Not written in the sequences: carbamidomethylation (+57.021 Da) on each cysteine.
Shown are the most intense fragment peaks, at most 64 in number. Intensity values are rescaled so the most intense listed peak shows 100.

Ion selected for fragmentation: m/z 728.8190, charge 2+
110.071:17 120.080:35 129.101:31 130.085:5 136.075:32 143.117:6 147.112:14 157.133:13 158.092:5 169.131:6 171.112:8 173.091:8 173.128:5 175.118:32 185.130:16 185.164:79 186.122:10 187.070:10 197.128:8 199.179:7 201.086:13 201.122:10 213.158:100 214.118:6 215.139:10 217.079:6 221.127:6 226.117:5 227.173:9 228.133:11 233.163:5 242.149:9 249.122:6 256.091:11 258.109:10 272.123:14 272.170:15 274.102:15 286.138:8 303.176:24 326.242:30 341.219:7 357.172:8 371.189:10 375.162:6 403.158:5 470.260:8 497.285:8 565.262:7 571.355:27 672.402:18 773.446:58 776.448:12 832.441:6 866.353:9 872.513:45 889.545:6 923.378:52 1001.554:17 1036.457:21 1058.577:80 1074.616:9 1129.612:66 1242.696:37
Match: GDTFLGGEDFDQR (0.99)
Mods: none
Molecular formula: C62H89N17O24
Calculated monoisotopic mass: 1455.6266 Da
Error: -2.2 ppm
Matched intensity: 18%
Backbone bonds with an ion: 7 of 12
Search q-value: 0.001
Measured neutral mass: 1455.623 Da
Residues the ladder does not order: G1-T3, G7-D9, F10-D11
Peak assignments:
| m/z | ion |
|---|---|
| 175.12 | y1 |
| 303.18 | y2 |
| 565.26 | y4 |
| 866.35 | y7 |
| 923.38 | y8 |
| 1036.46 | y9 |
| 274.10 | b3 |
| 158.09 | y1-NH3 |
| 256.09 | b3-H2O |
| 403.16 | b4-H2O |
| 120.08 | immonium F |

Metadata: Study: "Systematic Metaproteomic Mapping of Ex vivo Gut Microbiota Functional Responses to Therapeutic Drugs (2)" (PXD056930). The sample: organism: human gut metagenome; material: feces (ex vivo cultured gut microbiota). Digested with trypsin. Recorded with HCD fragmentation (instrument: Orbitrap Exploris 480).